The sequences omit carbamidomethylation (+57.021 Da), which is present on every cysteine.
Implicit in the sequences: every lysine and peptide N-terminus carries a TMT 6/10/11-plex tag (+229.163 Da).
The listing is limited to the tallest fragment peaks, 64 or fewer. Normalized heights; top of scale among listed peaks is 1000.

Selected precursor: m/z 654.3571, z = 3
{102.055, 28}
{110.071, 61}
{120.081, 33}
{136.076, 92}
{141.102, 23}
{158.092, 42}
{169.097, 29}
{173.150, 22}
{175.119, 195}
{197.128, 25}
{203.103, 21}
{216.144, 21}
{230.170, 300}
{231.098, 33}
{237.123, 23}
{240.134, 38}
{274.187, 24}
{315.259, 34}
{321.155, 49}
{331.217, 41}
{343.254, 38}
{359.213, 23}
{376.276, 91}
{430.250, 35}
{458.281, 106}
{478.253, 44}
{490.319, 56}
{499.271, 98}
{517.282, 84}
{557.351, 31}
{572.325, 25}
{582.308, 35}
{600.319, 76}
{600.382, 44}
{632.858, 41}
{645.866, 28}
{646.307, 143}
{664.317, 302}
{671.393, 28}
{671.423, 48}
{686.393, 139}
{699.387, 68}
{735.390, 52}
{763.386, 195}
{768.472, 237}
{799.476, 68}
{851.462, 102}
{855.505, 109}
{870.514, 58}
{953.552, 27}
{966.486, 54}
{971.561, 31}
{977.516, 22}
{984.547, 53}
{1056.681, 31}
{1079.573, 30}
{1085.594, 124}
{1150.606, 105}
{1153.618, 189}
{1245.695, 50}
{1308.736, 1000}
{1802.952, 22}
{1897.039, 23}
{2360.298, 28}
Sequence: EASM[Oxidation]VITESPAALQLR [0.99]
PTMs: oxidation on M4
Monoisotopic mass: 1960.0502 Da
Matched intensity: 44%
Bond coverage: 12 of 15
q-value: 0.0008
Measured neutral mass: 1960.049 Da
Stretches of unproven order: A12-L15
Labelled peaks: b(4) (664.317); whole tag (230.170); y(7) (768.472); y(1) (175.119); b(5) (763.386); b(4)-H2O (646.307); y(10) (1085.594); y(8) (855.505); b(3)-H2O (499.271); b(3) (517.282); b(4)-CH4SO (600.319); b(5)-CH4SO (699.387); y(9) (984.547); a(5) (735.390); y(6) (671.423); y(5) (600.382); y(1)-NH3 (158.092); a(1) (331.217); int(PAA) (240.134); b(2) (430.250); imm. E (102.055); b(1) (359.213); b(7) (977.516)

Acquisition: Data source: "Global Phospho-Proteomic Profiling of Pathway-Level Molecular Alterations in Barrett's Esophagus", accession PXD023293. Species sampled: Homo sapiens. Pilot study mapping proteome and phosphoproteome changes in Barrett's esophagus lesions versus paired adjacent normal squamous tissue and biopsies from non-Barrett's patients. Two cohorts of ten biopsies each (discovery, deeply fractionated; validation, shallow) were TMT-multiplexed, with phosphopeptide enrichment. The sample: material: esophageal biopsy; multiplexed: Barrett's esophagus, paired adjacent normal and non-Barrett's control biopsies. For digestion, trypsin was used. These spectra were measured on Q Exactive HF-X. The software merged each recognised isotope cluster into one peak at charge 1.